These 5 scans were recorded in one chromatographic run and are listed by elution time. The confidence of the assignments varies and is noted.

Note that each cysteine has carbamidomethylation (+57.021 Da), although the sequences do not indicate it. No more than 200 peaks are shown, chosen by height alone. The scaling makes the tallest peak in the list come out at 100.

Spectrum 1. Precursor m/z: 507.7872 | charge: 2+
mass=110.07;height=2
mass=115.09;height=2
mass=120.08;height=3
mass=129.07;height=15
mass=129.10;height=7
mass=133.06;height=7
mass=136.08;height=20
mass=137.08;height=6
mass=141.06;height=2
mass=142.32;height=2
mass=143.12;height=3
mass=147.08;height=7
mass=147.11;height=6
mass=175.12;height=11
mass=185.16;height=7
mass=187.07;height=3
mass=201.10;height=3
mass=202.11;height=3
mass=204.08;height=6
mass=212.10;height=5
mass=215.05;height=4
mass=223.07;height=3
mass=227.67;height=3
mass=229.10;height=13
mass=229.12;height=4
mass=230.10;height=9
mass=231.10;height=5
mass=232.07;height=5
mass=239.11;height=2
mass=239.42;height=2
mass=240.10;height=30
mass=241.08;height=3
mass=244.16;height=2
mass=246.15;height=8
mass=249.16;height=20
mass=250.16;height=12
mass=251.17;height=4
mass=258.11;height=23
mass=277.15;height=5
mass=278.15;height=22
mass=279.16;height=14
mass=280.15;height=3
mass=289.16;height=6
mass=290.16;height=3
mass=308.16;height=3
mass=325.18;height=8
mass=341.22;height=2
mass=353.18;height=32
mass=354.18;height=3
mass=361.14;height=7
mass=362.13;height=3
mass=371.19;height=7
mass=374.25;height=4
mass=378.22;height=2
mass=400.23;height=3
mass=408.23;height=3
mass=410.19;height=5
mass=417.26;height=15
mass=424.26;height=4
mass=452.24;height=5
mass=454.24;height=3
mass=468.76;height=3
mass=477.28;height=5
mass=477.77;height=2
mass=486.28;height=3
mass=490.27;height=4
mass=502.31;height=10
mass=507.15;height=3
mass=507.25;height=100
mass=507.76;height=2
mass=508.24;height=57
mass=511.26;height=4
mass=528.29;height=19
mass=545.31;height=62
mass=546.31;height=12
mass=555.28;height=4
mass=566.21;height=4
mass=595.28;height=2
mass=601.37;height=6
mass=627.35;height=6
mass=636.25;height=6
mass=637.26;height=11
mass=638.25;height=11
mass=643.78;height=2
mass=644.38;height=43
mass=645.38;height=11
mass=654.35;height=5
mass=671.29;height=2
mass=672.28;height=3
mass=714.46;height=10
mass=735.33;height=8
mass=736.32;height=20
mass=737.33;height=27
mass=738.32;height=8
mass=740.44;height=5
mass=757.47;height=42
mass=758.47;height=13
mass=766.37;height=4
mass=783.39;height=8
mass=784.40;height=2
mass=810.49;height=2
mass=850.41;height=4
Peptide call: EQLVQK[Carbamyl]AR (90%)
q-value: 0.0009
Protein match: 14-3-3 protein gamma (YWHAG, P61981)
Position in protein: 5-12
Stretches of unproven order: E1-Q2
Fragment assignments: 545.31 [y4+], 644.38 [y5+], 757.47 [y6+], 353.18 [b3-H2O+], 240.10 [b2-H2O+], 258.11 [b2+], 528.29 [y4-NH3+], 417.26 [y3+], 758.47 [y6+ isotope], 546.31 [y4+ isotope], 645.38 [y5+ isotope], 175.12 [y1+], 246.15 [y2+], 371.19 [b3+], 627.35 [y5-NH3+], 452.24 [b4-H2O+], 740.44 [y6-NH3+], 229.12 [y2-NH3+], 400.23 [y3-NH3+], 241.08 [b2-NH3+]

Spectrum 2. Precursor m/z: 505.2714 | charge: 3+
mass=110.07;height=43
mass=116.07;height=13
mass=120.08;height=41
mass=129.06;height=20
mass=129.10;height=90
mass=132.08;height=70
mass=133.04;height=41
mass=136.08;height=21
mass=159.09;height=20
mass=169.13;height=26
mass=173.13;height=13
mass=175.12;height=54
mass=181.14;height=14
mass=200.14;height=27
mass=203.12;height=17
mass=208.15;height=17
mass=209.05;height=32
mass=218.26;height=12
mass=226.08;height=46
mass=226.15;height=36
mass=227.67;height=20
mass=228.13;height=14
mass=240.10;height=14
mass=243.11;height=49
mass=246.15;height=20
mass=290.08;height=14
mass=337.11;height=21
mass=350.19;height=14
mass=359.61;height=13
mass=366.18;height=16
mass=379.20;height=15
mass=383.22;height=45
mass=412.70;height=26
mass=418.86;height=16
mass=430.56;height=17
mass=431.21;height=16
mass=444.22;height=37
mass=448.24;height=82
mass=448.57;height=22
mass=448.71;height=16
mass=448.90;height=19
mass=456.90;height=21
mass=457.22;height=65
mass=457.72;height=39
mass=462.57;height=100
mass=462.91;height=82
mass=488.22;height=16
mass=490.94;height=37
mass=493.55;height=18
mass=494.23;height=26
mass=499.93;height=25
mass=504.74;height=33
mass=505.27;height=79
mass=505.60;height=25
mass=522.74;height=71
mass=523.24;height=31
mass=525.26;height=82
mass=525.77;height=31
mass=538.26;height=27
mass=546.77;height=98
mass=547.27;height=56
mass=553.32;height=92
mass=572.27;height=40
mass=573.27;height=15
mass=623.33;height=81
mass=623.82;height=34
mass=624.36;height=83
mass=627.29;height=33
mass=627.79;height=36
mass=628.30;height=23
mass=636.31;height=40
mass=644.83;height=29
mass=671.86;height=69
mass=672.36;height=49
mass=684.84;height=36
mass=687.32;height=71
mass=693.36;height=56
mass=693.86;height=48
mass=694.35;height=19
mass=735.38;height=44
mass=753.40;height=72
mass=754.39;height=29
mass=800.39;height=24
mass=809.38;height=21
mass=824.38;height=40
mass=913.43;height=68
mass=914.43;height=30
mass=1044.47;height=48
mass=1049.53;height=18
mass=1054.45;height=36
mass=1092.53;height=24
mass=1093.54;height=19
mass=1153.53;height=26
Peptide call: KPPVPK[Carbamyl]HGWGPDR (75%)
Fragment assignments: 462.57 [y12+++], 546.77 [y9++], 462.91 [y12+++ isotope], 505.27 [parent+++], 687.32 [y6+], 547.27 [y9++ isotope], 693.36 [y12++], 175.12 [y1+], 693.86 [y12++ isotope], 110.07 [Imm-H], 824.38 [y7+], 636.31 [y11-NH3++], 444.22 [y4+], 684.84 [y12-NH3++], 226.15 [b2+], 644.83 [y11++], 538.26 [y9-NH3++], 412.70 [y7++], 505.60 [parent+++ isotope], 1092.53 [y9+], 159.09 [Imm-W], 694.35 [y12++ 2nd isotope], 208.15 [b2-H2O+]

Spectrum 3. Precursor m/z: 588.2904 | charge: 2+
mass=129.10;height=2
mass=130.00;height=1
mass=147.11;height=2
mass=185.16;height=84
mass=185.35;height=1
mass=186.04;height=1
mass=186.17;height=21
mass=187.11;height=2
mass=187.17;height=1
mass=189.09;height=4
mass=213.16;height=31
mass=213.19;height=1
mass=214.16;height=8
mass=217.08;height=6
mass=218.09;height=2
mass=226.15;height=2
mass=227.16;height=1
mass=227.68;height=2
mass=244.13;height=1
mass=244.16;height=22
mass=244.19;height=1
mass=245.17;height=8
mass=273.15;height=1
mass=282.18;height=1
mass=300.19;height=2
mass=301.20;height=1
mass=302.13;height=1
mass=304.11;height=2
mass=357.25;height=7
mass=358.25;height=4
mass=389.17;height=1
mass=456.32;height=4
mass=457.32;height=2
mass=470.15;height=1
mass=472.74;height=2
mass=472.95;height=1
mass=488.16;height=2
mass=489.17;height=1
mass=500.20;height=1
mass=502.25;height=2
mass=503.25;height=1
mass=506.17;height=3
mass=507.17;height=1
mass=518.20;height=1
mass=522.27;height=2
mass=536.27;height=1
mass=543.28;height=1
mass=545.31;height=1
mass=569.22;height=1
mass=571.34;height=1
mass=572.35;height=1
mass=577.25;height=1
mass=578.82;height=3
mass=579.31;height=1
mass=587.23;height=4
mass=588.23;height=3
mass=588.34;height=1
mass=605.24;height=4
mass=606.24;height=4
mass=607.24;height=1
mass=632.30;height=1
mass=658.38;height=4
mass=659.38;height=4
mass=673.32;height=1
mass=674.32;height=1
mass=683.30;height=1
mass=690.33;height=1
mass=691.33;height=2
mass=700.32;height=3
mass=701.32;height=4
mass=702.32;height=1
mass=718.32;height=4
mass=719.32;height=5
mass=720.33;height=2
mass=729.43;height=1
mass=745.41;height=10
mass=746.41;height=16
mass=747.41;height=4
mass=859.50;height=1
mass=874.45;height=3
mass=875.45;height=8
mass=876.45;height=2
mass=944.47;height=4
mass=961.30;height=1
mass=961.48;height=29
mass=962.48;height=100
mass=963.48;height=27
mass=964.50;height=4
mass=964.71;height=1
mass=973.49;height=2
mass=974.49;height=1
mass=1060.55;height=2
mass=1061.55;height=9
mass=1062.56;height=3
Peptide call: SEDVSSVDPLK (60%); SEDVSSVDLPK (15%)
Fragment assignments for the leading candidate: 745.41 [y7+], 357.25 [y3+], 217.08 [b2+], 189.09 [a2+], 605.24 [b6+], 658.38 [y6+], 358.25 [y3+ isotope], 147.11 [y1+], 218.09 [b2+ isotope], 129.10 [y1-H2O+], 304.11 [a3+], 518.20 [b5+], 571.34 [y5+], 577.25 [a6+], 500.20 [b5-H2O+]

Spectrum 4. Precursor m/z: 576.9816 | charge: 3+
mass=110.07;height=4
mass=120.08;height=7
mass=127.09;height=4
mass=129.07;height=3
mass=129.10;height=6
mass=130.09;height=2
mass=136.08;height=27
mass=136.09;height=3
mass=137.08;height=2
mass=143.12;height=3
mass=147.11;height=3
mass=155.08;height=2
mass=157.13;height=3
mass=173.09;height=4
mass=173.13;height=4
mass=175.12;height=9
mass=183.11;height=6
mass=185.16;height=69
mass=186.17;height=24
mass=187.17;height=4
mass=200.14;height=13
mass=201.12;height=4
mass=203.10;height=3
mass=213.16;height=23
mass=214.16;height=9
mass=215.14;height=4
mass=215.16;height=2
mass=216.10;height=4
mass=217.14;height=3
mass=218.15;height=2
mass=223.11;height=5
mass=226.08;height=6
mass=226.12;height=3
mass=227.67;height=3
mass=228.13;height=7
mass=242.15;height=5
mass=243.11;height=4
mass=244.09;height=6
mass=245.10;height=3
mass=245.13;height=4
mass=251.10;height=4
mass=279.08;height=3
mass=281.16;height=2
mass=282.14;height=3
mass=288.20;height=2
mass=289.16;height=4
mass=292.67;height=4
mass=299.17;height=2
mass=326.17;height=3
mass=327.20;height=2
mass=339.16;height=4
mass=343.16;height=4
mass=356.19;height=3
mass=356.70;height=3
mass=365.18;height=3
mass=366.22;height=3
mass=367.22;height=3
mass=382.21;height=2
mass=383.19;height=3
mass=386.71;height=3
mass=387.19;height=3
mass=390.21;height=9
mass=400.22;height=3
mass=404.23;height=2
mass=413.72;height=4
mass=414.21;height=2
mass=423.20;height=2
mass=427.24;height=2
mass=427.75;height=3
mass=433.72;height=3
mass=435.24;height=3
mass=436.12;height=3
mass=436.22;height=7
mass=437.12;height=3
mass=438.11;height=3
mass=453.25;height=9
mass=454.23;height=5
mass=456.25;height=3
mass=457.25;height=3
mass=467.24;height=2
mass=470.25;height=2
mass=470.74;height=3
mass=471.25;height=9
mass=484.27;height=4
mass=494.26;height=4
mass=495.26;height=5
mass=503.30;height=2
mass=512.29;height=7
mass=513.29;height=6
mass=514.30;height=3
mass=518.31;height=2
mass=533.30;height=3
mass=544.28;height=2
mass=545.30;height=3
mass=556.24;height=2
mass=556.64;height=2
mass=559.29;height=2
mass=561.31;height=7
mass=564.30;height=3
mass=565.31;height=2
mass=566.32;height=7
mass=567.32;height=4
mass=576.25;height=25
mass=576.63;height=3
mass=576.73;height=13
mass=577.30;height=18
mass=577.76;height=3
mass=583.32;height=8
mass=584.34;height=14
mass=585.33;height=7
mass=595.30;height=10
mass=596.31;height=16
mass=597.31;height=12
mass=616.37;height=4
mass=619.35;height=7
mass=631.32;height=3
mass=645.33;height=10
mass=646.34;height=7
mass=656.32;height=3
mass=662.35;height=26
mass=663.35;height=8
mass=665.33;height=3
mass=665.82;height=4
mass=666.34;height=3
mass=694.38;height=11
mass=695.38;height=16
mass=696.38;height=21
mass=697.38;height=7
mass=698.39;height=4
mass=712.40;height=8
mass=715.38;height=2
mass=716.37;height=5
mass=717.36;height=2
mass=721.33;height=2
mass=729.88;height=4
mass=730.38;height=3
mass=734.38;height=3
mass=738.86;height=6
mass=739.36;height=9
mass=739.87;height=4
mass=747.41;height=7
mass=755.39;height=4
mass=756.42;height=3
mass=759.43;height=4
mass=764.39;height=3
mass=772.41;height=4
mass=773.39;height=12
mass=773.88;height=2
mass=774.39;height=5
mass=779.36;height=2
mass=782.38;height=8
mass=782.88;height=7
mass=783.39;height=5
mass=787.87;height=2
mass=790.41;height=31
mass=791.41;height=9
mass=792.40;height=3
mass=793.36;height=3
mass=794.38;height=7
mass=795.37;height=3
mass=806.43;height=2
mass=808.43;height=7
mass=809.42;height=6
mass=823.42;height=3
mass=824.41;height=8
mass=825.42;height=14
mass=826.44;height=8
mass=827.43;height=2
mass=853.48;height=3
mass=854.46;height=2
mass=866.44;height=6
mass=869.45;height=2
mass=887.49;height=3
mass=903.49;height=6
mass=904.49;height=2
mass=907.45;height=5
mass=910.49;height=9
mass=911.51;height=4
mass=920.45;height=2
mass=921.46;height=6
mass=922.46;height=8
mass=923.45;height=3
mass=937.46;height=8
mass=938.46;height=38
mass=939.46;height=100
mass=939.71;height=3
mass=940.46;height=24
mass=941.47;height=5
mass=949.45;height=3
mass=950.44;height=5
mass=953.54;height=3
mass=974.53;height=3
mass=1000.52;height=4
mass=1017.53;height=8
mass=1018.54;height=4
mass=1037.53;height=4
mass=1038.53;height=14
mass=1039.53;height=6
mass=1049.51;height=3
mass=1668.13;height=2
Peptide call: QVATALQNLQTK[Carbamyl]TNR (90%)
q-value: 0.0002
Protein match: Vinculin (VCL, P18206)
Position in protein: 465-479
Stretches of unproven order: Q1-V2
Fragment assignments: 790.41 [y6+], 662.35 [y5+], 695.38 [b7-NH3+], 584.34 [b6+], 200.14 [a2+], 773.39 [y6-NH3+], 694.38 [b7-H2O+], 645.33 [y5-NH3+], 453.25 [b5-H2O+], 791.41 [y6+ isotope], 175.12 [y1+], 390.21 [y3+], 471.25 [b5+], 826.44 [b8+], 1017.53 [y8+], 712.40 [b7+], 663.35 [y5+ isotope], 566.32 [b6-H2O+], 585.33 [b6+ isotope], 228.13 [b2+], 808.43 [b8-H2O+], 561.31 [y4+], 646.34 [y5-NH3+ isotope], 903.49 [y7+], 774.39 [y6-NH3+ isotope], 454.23 [b5-NH3+], 772.41 [y6-H2O+], 1018.54 [y8+ isotope], 1000.52 [y8-NH3+], 567.32 [b6-H2O+ isotope], 289.16 [y2+], 564.30 [y9-H2O++], 356.19 [LQN internal], 400.22 [b4+], 383.19 [b4-NH3+], 386.71 [y6-H2O++], 282.14 [b3-NH3+], 387.19 [y6-NH3++], 827.43 [b8+ isotope], 544.28 [y4-NH3+], 281.16 [y4++], 299.17 [b3+], 904.49 [y7+ isotope], 382.21 [b4-H2O+]

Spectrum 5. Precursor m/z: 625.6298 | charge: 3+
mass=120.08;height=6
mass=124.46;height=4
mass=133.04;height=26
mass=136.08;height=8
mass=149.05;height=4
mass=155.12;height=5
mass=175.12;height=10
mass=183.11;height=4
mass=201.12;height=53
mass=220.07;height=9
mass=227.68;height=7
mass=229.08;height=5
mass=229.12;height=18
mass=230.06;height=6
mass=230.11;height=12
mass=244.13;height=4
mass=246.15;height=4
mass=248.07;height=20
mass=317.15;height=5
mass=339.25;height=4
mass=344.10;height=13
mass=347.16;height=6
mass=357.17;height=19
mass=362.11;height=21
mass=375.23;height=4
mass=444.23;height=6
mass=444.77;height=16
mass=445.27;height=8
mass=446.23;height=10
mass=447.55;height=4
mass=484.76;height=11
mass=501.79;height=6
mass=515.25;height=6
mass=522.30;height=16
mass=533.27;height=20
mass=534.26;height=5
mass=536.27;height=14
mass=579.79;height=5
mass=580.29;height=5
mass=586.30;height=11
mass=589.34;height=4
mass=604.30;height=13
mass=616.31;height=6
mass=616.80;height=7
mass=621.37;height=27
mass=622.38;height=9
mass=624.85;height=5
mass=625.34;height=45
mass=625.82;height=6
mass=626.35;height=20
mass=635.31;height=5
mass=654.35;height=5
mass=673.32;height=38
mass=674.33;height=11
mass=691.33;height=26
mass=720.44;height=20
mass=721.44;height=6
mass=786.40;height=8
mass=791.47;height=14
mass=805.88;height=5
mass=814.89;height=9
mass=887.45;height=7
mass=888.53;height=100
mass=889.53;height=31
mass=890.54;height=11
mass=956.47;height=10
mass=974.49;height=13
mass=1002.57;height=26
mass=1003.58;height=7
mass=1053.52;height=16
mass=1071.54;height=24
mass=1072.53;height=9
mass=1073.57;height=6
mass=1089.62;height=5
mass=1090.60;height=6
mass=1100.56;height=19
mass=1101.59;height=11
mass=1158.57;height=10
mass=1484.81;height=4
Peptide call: DIQMTQSPSTLS[Dehydrated]ASVGDR (80%)
Fragment assignments: 201.12 [a2+], 673.32 [y7+], 1071.54 [y11+], 533.27 [y5+], 357.17 [b3+], 229.12 [b2+], 1053.52 [y11-H2O+], 536.27 [y11++], 604.30 [y6+], 974.49 [y10+], 586.30 [y6-H2O+], 674.33 [y7+ isotope], 1158.57 [y12+], 956.47 [y10-H2O+], 175.12 [y1+], 446.23 [y4+], 814.89 [y16-H2O++], 887.45 [y9+], 347.16 [y3+], 515.25 [y5-H2O+], 444.23 [y9++], 580.29 [y12++ isotope], 635.31 [y13-NH3++], 317.15 [TQS internal], 579.79 [y12++]

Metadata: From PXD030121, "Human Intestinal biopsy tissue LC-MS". The biological source of the sample is Homo sapiens. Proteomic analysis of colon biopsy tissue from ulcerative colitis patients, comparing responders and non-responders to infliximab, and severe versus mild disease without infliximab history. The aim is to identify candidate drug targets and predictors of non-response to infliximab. Experimental condition: material: colon biopsy tissue; clinical group: severe ulcerative colitis; treatment: none (no infliximab history). Digestion protease: trypsin. Instrument: Orbitrap Exploris 480, HCD.